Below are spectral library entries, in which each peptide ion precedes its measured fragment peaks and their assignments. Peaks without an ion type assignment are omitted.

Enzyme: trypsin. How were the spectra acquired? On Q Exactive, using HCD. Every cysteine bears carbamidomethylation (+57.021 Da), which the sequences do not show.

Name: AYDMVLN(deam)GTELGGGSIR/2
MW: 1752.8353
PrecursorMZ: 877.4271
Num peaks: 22
136.076 219 imm. Y
175.119 247 y1
207.113 165 a2
219.079 85 internal DM-CO
231.117 67 internal MV
235.107 222 b2
247.075 110 internal DM
279.096 141 internal YD
346.144 108 internal DMV
350.135 999 b3
481.174 115 b4
529.273 57 y6-NH3
546.299 137 y6
659.383 155 y7
788.426 81 y8
889.470 72 y9
946.495 535 y10
1044.497 96 y11-NH3
1061.521 710 y11
1157.584 71 y12-NH3
1174.605 717 y12
1273.669 109 y13
ID confidence: very high, 99%